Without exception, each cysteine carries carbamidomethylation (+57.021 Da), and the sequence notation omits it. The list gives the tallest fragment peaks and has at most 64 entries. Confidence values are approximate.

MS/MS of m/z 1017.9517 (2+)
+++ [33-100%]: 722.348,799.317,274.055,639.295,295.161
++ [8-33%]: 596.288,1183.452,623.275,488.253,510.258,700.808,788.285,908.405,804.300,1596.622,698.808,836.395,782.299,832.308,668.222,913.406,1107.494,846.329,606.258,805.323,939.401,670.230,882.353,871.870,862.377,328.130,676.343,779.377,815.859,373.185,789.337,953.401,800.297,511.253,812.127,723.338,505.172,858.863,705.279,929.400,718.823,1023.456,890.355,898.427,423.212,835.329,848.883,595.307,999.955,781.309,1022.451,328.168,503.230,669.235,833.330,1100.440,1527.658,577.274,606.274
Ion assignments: [(295.161, "y(2) +YL"), (423.212, "y(3) +Q"), (510.258, "y(4) +S"), (639.295, "y(5) +E"), (799.317, "y(6) +C"), (373.185, "b(3) +IVC"), (623.275, "b(5) +SY"), (722.348, "b(6) +V"), (779.377, "b(7) +G"), (908.405, "b(8) +E"), (1022.451, "b(9) +N"), (781.309, "y(6)-H2O"), (782.299, "y(6)-NH3"), (1023.456, "b(9) 13C")]
ID: IVCSYVGENTLCESQYL (99%)
Modified residues: only the fixed ones | Bond coverage: 11 of 16 | Precursor neutral mass: 2033.889 Da | Residues the ladder does not order: I1-C3, S4-Y5, T10-L11, Y16-L17

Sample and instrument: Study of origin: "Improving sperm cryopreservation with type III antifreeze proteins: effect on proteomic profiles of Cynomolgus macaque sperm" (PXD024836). The sample: organism: Macaca fascicularis; material: sperm. The peptides result from digestion with trypsin. The mass spectrometer used for acquisition was timsTOF Pro.